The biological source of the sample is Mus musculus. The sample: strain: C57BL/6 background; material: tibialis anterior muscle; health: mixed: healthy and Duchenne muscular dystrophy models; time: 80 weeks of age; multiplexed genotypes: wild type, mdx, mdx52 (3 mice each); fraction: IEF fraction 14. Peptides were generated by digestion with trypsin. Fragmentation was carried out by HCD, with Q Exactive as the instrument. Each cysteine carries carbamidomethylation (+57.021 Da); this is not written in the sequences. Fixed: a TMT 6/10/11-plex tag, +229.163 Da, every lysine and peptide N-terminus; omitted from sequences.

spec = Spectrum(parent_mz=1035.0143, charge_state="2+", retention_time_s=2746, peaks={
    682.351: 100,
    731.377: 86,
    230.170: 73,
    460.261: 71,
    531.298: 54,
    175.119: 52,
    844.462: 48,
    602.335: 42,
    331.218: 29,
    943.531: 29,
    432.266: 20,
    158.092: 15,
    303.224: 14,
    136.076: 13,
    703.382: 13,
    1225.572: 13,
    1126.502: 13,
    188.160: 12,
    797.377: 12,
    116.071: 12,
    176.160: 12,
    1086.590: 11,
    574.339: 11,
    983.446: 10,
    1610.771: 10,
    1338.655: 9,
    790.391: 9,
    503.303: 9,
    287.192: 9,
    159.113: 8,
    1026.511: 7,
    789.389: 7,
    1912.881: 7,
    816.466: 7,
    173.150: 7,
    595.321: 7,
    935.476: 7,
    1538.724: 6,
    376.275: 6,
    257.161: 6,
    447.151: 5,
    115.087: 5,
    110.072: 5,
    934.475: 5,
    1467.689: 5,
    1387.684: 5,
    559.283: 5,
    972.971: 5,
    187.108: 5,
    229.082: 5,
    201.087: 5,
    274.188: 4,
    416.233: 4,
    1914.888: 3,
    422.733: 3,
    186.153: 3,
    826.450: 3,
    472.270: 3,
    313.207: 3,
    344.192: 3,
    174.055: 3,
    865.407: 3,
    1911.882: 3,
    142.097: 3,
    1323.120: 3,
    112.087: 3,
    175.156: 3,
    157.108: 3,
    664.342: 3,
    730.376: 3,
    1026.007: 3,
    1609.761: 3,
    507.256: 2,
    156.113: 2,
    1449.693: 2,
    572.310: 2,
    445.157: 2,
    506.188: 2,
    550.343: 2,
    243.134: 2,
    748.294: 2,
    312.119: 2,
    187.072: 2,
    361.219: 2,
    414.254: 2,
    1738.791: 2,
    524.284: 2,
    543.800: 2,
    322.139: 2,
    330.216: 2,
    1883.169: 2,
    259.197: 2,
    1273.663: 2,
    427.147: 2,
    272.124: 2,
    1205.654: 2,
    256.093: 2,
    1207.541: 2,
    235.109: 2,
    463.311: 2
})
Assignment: TEAAEIVE(+14.02)GEDSAYSVR (confidence 90%)
Modifications: methylation on E8
Chemical formula: C85[13C]4H142N21[15N]O34
Calculated monoisotopic mass: 2068.0163 Da
Bond coverage: 15 of 16
Protein: Filamin-C (Flnc, Q8VHX6)
Position in protein: 2262-2278
Measured neutral mass: 2068.014 Da
What each peak is:
| m/z | ion |
|---|---|
| 112.087 | immonium R-NH3 |
| 136.076 | immonium Y |
| 157.108 | y1-H2O |
| 158.092 | y1-NH3 |
| 159.113 | int SV-CO |
| 175.119 | y1 |
| 187.072 | int GE |
| 187.108 | int SV |
| 201.087 | int EA |
| 230.170 | whole tag |
| 235.109 | int AY |
| 243.134 | int EI |
| 257.161 | y2-NH3 |
| 272.124 | int EAA |
| 274.188 | y2 |
| 303.224 | a1 |
| 322.139 | int SAY |
| 331.218 | b1 |
| 344.192 | y3-NH3 |
| 361.219 | y3 |
| 432.266 | a2 |
| 445.157 | int E(+14.02)GED |
| 460.261 | b2 |
| 503.303 | a3 |
| 507.256 | y4-NH3 |
| 524.284 | y4 |
| 531.298 | b3 |
| 574.339 | a4 |
| 595.321 | y5 |
| 602.335 | b4 |
| 664.342 | y6-H2O |
| 682.351 | y6 |
| 703.382 | a5 |
| 731.377 | b5 |
| 797.377 | y7 |
| 816.466 | a6 |
| 826.450 | b6-H2O |
| 844.462 | b6 |
| 943.531 | b7 |
| 983.446 | y9 |
| 1026.007 | precursor-H2O++ |
| 1026.511 | precursor-NH3++ |
| 1086.590 | b8 |
| 1126.502 | y10 |
| 1225.572 | y11 |
| 1338.655 | y12 |
| 1387.684 | b11 |
| 1449.693 | y13-H2O |
| 1467.689 | y13 |
| 1538.724 | y14 |
| 1609.761 | y15 |